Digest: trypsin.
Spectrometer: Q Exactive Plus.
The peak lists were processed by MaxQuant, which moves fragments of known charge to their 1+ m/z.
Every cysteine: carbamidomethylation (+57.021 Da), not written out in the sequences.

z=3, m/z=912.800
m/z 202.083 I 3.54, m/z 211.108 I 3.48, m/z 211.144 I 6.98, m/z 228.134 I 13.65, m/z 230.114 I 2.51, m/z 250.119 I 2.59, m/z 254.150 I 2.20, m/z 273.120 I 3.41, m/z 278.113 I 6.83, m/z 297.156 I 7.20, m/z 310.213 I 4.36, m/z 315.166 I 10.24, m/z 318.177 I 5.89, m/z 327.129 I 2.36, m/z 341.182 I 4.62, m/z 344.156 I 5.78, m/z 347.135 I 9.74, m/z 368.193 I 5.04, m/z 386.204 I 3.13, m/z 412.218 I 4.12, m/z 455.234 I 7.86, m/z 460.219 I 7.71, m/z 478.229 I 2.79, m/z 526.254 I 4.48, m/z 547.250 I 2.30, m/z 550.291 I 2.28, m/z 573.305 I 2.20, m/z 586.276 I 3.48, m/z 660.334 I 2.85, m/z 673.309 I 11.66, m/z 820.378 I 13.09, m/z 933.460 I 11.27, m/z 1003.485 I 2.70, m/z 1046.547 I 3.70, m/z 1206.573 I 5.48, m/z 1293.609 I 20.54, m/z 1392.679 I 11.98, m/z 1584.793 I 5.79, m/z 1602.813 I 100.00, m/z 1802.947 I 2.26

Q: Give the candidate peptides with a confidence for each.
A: LNSAASLNYSIPIVSCLLFSMHNGK (99%)

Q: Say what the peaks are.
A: 1602.813: y14; 1293.609: y11; 228.134: b2; 820.378: y7; 1392.679: y12; 673.309: y6; 933.460: y8; 315.166: b3; 455.234: y4; 297.156: b3-H2O; 211.144: IP internal; 278.113: NY internal; 318.177: y3; 1584.793: y14-H2O; 344.156: NSAA internal; 1206.573: y10; 368.193: b4-H2O; 310.213: PIV internal; 1046.547: y9; 202.083: NS internal; 211.108: b2-NH3; 586.276: y5; 273.120: NSA internal; 386.204: b4; 478.229: SLNY internal; 1003.485: b10-H2O; 250.119: NY-CO internal; 230.114: SAA internal